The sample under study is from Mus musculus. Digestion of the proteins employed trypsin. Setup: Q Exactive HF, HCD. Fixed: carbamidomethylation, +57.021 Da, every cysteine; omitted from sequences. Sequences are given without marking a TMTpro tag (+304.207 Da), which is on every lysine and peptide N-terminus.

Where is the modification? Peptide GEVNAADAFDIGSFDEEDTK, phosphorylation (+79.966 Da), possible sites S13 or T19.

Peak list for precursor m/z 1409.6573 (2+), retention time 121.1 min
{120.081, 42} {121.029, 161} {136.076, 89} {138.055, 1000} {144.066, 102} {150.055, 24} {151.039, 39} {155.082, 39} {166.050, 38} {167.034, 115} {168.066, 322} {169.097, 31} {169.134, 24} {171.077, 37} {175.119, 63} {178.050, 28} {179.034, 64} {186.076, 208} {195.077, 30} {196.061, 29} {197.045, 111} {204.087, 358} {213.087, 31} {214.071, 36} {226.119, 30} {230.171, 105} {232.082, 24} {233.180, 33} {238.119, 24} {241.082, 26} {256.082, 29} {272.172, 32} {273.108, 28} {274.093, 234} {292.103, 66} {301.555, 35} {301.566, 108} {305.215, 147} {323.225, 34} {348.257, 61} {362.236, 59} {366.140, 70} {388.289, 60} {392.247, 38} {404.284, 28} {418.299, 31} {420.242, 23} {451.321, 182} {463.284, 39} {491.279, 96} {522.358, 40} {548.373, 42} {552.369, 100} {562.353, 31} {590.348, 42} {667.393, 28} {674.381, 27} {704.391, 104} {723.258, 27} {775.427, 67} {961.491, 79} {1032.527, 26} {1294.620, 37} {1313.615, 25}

Result: site S13, GEVNAADAFDIGS[Phospho]FDEEDTK. Compatible with y2 at 552.369 and y3 at 667.393: S13. Not compatible: T19.

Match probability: 0.99
Annotated peaks: 120.081: immonium F, 305.215: intact tag, 362.236: b1, 451.321: y1, 463.284: a2, 491.279: b2, 552.369: y2, 562.353: a3, 590.348: b3, 667.393: y3, 704.391: b4, 775.427: b5, 961.491: b7, 1032.527: b8, 1294.620: b10, 1313.615: y9-H3PO4